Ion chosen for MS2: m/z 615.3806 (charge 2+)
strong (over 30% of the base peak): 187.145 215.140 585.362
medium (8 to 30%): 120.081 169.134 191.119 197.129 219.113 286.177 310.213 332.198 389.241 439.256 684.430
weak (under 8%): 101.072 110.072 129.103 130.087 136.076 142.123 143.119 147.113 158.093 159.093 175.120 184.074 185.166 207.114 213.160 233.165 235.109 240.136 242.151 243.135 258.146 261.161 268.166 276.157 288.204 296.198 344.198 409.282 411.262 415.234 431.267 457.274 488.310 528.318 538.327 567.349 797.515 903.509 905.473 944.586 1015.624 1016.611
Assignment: TLAFLVPVLEK
Confidence in the match: high, 99%
Formula: C60H100N12O15; Monoisotopic mass: 1228.7431 Da; Mass error: +2.9 ppm; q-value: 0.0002; From protein: ATP-dependent RNA helicase dbp-4 (dbp-4, Q7RZ35); Observed mass: 1228.747 Da
Interpreted peaks: 187.145 -> a2, 585.362 -> y5, 215.140 -> b2, 120.081 -> imm. F, 197.129 -> b2-H2O, 332.198 -> internal LAF, 286.177 -> b3, 389.241 -> y3, 310.213 -> internal LVP, 439.256 -> internal PVLE, 219.113 -> internal AF, 684.430 -> y6, 191.119 -> internal AF-CO, 129.103 -> y1-H2O, 797.515 -> y7, 147.113 -> y1, 261.161 -> internal FL, 1015.624 -> y9, 276.157 -> y2, 944.586 -> y8, 130.087 -> y1-NH3, 258.146 -> y2-H2O, 233.165 -> internal FL-CO, 213.160 -> internal LV, 528.318 -> b5-H2O, 409.282 -> internal LVPV, 488.310 -> y4, 296.198 -> internal VPV, 243.135 -> internal LE, 185.166 -> internal LV-CO, 415.234 -> b4-H2O, 567.349 -> y5-H2O, 268.166 -> b3-H2O, 431.267 -> internal AFLV

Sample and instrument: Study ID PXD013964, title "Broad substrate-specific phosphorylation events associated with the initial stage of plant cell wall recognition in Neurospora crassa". The sample material stems from Neurospora crassa. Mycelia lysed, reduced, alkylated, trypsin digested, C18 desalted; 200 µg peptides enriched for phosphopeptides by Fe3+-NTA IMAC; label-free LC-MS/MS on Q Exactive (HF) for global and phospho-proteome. Experimental condition: strain: FGSC 2489; genotype: wild type; medium: Vogel's salts, pre-grown on 2% sucrose; treatment: D-xylose; dose: 2 mM; time: 2 minute. Digestion protease: trypsin.